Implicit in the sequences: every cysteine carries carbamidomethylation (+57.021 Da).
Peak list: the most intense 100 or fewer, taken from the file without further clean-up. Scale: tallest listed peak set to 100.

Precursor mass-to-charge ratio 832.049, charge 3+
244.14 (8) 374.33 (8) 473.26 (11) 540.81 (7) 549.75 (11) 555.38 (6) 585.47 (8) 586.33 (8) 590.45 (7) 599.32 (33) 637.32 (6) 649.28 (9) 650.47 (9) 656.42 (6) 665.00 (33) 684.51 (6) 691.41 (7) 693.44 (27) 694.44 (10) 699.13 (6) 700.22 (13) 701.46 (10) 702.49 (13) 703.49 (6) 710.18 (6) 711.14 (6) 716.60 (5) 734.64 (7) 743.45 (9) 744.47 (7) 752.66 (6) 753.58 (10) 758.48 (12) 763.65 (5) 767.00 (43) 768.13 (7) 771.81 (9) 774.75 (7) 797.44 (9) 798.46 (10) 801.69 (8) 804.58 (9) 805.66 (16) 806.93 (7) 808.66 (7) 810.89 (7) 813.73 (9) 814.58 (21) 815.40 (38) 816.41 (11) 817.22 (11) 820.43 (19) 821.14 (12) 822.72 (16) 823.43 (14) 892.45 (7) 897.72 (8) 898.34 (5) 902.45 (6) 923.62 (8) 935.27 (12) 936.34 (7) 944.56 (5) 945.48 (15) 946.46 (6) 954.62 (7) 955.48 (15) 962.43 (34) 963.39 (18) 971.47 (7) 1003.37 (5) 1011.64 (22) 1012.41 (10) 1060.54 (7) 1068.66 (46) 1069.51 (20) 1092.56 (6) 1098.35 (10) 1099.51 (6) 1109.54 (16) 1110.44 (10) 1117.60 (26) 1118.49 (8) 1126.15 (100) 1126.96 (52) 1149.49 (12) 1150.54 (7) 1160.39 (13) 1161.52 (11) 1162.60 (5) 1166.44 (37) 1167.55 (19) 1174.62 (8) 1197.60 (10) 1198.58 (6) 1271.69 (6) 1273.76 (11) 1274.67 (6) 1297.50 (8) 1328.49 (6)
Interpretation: SSM[Oxidation]KQDEIYVMGFFDNLNDPK
Assignment confidence: almost certain
Molecular formula: C109H164N26O37S2 | Theoretical neutral mass: 2493.1192 Da | Bonds covered: 13 of 20 | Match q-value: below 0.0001 | Stretches of unproven order: M3-I8, N16-L17
Annotation: {"244.14": "y2", "473.26": "y4", "700.22": "y6", "815.40": "y7", "962.43": "y8", "1109.54": "y9", "555.38": "y9++", "1166.44": "y10", "1297.50": "y11", "649.28": "y11++", "699.13": "y12++", "1160.39": "y19++", "935.27": "b8", "1098.35": "b9", "549.75": "b9++", "1197.60": "b10", "599.32": "b10++", "1328.49": "b11", "665.00": "b11++", "767.00": "b13++", "1011.64": "b17++", "1068.66": "b18++", "1126.15": "b19++", "1174.62": "b20++", "798.46": "y7-NH3", "945.48": "y8-NH3", "1092.56": "y9-NH3", "693.44": "b12++ or b6", "816.41": "y7 isotope", "936.34": "b8 isotope", "946.46": "y8-NH3 isotope", "963.39": "y8 isotope", "1099.51": "b9 isotope", "1110.44": "y9 isotope", "1167.55": "y10 isotope", "1198.58": "b10 isotope"}

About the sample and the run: Species sampled: Magallana gigas. The sample: material: gill mitochondria; extract: phosphoprotein-enriched mitochondrial proteins. Proteins were cut into peptides with trypsin. The fragment scans are low resolution (about ±0.5 m/z).